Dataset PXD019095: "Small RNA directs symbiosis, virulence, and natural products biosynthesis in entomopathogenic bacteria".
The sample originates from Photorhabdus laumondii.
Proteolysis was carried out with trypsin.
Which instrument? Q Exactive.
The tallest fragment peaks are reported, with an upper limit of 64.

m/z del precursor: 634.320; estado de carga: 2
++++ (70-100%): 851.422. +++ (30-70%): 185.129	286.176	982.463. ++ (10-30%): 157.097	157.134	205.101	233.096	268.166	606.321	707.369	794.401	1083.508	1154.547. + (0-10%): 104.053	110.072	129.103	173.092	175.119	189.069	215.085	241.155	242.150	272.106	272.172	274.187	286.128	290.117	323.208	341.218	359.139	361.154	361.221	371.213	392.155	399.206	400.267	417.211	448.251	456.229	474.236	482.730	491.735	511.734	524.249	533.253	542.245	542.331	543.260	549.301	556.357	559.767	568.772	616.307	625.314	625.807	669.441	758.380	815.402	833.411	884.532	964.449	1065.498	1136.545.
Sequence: IATMGSTGTSSVR
Reliability: 99%
Theoretical neutral mass: 1266.6238 Da
Taxon: Photorhabdus laumondii
Assignments: [(104.053, "Imm-M"), (157.134, "a2"), (173.092, "int. AT"), (175.119, "y1"), (185.129, "b2"), (189.069, "int. MG"), (205.101, "int. TM-CO"), (215.085, "int. TM-H2O"), (233.096, "int. TM"), (268.166, "b3-H2O"), (272.106, "int. TMG-H2O"), (274.187, "y2"), (286.176, "b3"), (290.117, "int. TMG"), (361.154, "int. ATMG"), (361.221, "y3"), (399.206, "b4-H2O"), (448.251, "y4"), (456.229, "b5-H2O"), (474.236, "b5"), (482.730, "y10-H2O++"), (491.735, "y10++"), (533.253, "y11-H2O++"), (543.260, "b6-H2O"), (549.301, "y5"), (568.772, "y12-H2O++"), (606.321, "y6"), (625.314, "parent-H2O++"), (625.807, "parent-NH3++"), (707.369, "y7"), (794.401, "y8"), (833.411, "y9-H2O"), (851.422, "y9"), (964.449, "y10-H2O"), (982.463, "y10"), (1065.498, "y11-H2O"), (1083.508, "y11"), (1136.545, "y12-H2O"), (1154.547, "y12")]